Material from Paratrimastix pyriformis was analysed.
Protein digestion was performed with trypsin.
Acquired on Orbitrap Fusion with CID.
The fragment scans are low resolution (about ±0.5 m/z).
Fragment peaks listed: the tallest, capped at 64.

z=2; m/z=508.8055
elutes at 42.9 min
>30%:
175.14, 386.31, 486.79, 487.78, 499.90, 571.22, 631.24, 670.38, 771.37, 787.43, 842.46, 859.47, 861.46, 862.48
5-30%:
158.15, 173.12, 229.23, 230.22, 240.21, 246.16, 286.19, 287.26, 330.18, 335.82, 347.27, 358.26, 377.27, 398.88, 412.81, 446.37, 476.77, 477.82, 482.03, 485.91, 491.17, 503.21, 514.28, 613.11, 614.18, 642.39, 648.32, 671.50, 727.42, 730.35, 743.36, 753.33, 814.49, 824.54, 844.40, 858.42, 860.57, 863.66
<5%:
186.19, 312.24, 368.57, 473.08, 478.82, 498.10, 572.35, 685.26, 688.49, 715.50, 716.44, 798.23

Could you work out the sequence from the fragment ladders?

At charge 2+, a precursor m/z of 508.8055 gives a neutral mass of 1015.596 Da.

For the y series, read from the C-terminus and start from water plus a proton (19.018):
y1 175.14: +156.12 = R
y2 246.16: +71.02 = A
y3 347.27: +101.11 = T
y4 446.37: +99.10 = V
y5 503.21: +56.84 = G
y6 631.24: +128.03 = Q
y7 730.35: +99.11 = V
From the end of the y ladder to the whole peptide (MH+): 286.25 = G with the terminal +229.16

The b ions, taken from the N-terminus, build up from a proton (1.007):
b1 287.26: +286.25 = G with the terminal +229.16
b2 386.31: +99.05 = V
b3 514.28: +127.97 = Q
b4 571.22: +56.94 = G
b5 670.38: +99.16 = V
b6 771.37: +100.99 = T
b7 842.46: +71.09 = A
Going from the last b ion to the whole peptide (MH+ minus water): 156.13 = R

Peptide matched to the spectrum: [+229.1629]-GVQGVTAR, computed mass 1015.598 Da.

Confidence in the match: 0.99
Ion assignments:
158.15	y1-NH3+
175.14	y1+
246.16	y2+
287.26	b1+
330.18	y3-NH3+
347.27	y3+
358.26	a2+
386.31	b2+
446.37	y4+
499.90	precursor-H2O++
503.21	y5+
514.28	b3+
571.22	b4+
572.35	b4+ 13C
631.24	y6+
642.39	a5+
670.38	b5+
671.50	b5+ 13C
730.35	y7+
753.33	b6-H2O+
771.37	b6+
814.49	a7+
824.54	b7-H2O+
842.46	b7+